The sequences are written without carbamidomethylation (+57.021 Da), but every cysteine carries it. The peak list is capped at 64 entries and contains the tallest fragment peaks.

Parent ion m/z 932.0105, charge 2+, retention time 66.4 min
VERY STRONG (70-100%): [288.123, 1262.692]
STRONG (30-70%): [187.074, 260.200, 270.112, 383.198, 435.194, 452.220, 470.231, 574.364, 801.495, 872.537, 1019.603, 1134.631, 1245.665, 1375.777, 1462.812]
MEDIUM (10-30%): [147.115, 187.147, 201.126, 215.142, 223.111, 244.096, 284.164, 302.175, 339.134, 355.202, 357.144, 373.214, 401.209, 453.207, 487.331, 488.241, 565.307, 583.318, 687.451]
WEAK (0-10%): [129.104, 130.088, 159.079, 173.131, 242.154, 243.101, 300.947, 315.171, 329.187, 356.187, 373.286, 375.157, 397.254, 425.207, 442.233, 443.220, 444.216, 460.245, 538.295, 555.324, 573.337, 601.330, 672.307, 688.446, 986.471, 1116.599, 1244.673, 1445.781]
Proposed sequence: GETLSIQDFANLSNILK (99%)
Molecular formula: C82H135N21O28
Monoisotopic mass: 1861.9785 Da
Precursor mass error: +15.0 ppm
Share of listed intensity explained: 79%
Peak annotations: 147.12 = y1+, 260.20 = y2+, 373.29 = y3+, 487.33 = y4+, 574.36 = y5+, 687.45 = y6+, 801.50 = y7+, 872.54 = y8+, 1019.60 = y9+, 1134.63 = y10+, 1262.69 = y11+, 1375.78 = y12+, 1462.81 = y13+, 187.07 = b2+, 288.12 = b3+, 401.21 = b4+, 488.24 = b5+, 601.33 = b6+, 129.10 = y1-H2O+, 130.09 = y1-NH3+, 1244.67 = y11-H2O+, 1245.67 = y11-NH3+, 1445.78 = y13-NH3+, 270.11 = b3-H2O+, 383.20 = b4-H2O+, 470.23 = b5-H2O+, 583.32 = b6-H2O+, 159.08 = a2+, 373.21 = a4+, 460.25 = a5+, 173.13 = int(LS-CO), 187.15 = int(TL-CO), 201.13 = int(LS), 215.14 = int(TL), 242.15 = int(IQ), 244.10 = int(QD), 284.16 = int(TLS-H2O), 302.18 = int(TLS), 315.17 = int(NLS), 329.19 = int(SIQ), 444.22 = int(SIQD)

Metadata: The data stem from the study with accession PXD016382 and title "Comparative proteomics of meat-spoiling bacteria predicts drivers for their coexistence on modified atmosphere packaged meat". The sample: material: bacterial cells; medium: meat simulation medium; time: exponential growth phase. Protease: trypsin. Data were collected with HCD fragmentation on Q Exactive HF-X.